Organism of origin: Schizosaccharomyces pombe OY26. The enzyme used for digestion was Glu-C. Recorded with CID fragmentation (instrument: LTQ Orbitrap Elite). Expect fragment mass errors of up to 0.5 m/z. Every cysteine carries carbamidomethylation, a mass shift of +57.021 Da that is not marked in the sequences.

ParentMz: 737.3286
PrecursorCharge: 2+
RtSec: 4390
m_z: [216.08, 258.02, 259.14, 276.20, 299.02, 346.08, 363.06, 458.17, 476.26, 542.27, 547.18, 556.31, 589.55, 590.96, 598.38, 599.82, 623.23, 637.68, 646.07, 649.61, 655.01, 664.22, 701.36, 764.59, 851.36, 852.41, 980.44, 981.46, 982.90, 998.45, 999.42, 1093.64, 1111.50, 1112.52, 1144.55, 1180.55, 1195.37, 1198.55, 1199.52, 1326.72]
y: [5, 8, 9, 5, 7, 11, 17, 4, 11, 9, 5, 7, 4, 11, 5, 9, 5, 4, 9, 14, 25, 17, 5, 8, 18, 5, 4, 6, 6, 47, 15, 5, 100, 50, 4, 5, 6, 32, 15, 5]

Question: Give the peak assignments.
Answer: 276.20 = y2 | 363.06 = y3 | 476.26 = y4 | 623.23 = y5 | 1144.55 = y9 | 851.36 = b7 | 998.45 = b8 | 1111.50 = b9 | 556.31 = b9²⁺ | 1198.55 = b10 | 599.82 = b10²⁺ | 1326.72 = b11 | 259.14 = y2-NH3 | 346.08 = y3-NH3 | 458.17 = y4-H2O | 980.44 = b8-H2O | 1093.64 = b9-H2O | 1180.55 = b10-H2O | 590.96 = b10-H2O²⁺ | 852.41 = b7+i | 999.42 = b8+i | 1112.52 = b9+i | 1199.52 = b10+i

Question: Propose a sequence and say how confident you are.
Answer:
* AEEYRDSFLSQE	99%

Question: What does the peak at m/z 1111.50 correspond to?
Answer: At m/z 1111.50: b9, corresponding to the first 9 residues (AEEYRDSFL), charge 1+.

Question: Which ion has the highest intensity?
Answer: m/z 1111.50, ion b9, the first 9 residues (AEEYRDSFL), charge 1+.